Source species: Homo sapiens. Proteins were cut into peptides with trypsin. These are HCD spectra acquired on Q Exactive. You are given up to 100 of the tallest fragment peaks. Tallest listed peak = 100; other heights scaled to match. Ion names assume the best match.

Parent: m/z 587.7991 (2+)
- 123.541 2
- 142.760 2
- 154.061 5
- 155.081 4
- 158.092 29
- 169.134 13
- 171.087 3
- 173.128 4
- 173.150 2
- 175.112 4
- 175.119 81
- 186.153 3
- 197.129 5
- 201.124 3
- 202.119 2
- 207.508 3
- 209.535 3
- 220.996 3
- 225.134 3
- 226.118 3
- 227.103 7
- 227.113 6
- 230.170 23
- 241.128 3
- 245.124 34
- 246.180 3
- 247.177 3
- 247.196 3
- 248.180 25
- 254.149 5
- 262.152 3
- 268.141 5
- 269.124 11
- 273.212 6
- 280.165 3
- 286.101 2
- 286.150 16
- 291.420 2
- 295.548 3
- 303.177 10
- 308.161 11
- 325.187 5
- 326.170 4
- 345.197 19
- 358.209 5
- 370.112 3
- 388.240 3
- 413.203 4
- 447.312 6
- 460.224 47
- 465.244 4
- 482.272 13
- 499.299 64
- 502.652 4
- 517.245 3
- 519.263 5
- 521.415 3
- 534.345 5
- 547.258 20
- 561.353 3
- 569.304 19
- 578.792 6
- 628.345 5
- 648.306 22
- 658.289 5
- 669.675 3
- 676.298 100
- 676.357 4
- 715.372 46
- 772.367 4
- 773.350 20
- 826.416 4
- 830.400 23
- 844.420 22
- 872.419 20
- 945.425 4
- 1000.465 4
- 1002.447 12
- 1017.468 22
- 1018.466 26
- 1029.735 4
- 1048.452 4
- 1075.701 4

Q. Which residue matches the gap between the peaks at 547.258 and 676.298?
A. With a residue mass of 129.043, glutamate (E) matches the gap of 129.040.

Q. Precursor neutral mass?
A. The value is 1173.584 Da, the product of (m/z − 1.00728) and 2.

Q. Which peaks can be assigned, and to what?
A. y1-NH3 at 158.092, internal PV-CO at 169.134, y1 at 175.119, internal PV at 197.129, internal EP at 227.103, whole tag at 230.170, y2-NH3 at 286.150, y2 at 303.177, internal EPV-H2O at 308.161, internal PVQ at 325.187, internal EPV at 326.170, b1 at 345.197, internal SEPV at 413.203, b2 at 460.224, y4-NH3 at 482.272, y4 at 499.299, a3 at 519.263, b3 at 547.258, precursor-H2O++ at 578.792, y5 at 628.345, a4 at 648.306, b4-H2O at 658.289, b4 at 676.298, y6 at 715.372, b5 at 773.350, y7 at 830.400, a6 at 844.420, b6 at 872.419

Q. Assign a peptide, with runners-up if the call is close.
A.
- (tmt)-DDSEPVQR (99%)

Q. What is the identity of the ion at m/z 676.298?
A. Identity of m/z 676.298: b4 - the first 4 residues (DDSE), charge 1+.

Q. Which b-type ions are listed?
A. b1, b2, b3, b4, b5 and b6.

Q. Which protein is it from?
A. Ras GTPase-activating protein-binding protein 2 (G3BP2, Q9UN86), residues 380 to 387.